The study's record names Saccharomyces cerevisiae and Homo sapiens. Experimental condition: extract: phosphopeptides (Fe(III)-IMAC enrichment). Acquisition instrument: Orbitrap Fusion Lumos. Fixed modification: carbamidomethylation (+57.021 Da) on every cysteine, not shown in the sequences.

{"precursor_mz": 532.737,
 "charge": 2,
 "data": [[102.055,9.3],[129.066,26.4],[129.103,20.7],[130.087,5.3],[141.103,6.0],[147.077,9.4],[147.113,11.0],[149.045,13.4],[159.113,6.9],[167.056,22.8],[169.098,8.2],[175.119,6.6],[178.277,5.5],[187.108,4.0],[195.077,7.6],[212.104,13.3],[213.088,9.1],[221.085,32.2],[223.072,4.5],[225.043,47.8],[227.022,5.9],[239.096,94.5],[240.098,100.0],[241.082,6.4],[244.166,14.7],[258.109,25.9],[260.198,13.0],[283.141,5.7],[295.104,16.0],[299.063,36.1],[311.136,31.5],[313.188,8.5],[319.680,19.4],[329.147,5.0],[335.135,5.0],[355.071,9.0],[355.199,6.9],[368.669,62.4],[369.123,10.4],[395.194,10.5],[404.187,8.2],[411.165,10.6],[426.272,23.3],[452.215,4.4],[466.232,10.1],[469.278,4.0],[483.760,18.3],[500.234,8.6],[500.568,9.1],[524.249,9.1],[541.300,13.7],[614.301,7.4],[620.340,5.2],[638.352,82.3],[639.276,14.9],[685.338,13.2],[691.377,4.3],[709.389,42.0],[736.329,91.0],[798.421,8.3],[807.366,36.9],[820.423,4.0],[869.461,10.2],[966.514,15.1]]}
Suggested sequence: EQAPDIS[Phospho]PK
Confidence: near certain
Mods: phosphorylation on S7
Molecular formula: C42H70N11O19P
Theoretical neutral mass: 1063.4587 Da
Matched intensity: 56%
Neutral mass: 1063.459 Da
Order not shown by the fragments: E1-Q2
Ion assignments: 240.098 (b2-H2O); 736.329 (y6); 638.352 (y6-H3PO4); 368.669 (y6++); 709.389 (y7-H3PO4); 807.366 (y7); 311.136 (b3-H2O); 258.109 (b2); 426.272 (y4-H3PO4); 129.103 (y1-H2O); 319.680 (y6-H3PO4++); 639.276 (y5); 244.166 (y2); 541.300 (y5-H3PO4); 147.113 (y1); 411.165 (y3); 102.055 (a1); 524.249 (y4); 213.088 (internal PD); 313.188 (y3-H3PO4); 169.098 (internal AP); 404.187 (y7++); 355.199 (y7-H3PO4++); 241.082 (b2-NH3); 141.103 (internal AP-CO); 130.087 (y1-NH3); 329.147 (b3)